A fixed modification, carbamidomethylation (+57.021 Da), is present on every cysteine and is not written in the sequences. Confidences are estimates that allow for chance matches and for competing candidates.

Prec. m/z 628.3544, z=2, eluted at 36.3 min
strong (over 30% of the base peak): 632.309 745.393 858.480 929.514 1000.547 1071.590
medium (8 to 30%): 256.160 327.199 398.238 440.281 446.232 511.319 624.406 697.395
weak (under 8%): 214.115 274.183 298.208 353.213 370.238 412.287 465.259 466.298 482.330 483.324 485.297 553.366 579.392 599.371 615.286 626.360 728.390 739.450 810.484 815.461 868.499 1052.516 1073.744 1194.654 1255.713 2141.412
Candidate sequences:
1. AIAAALLWGDVR: confident
Mods: none; Theoretical neutral mass: 1254.7085 Da; Mass error: -11.3 ppm; Bond coverage: 8 of 11; Protein: Cutinase (PDIGIT_LOCUS6033, A0A9W4UCT3); Order not fixed by the main ion series: A1-I2, G9-D10, V11-R12
Peak annotations: 274.18 is y2 | 446.23 is y4 | 632.31 is y5 | 745.39 is y6 | 858.48 is y7 | 929.51 is y8 | 465.26 is y8²⁺ | 1000.55 is y9 | 1071.59 is y10 | 256.16 is b3 | 327.20 is b4 | 398.24 is b5 | 511.32 is b6 | 624.41 is b7 | 810.48 is b8 | 615.29 is y5-NH3 | 483.32 is a6 | 1255.71 is p | 214.12 is int AAA | 298.21 is int ALL

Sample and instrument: Derived from Periconia digitata. Enzyme used for proteolysis: trypsin. These spectra were measured on timsTOF Pro.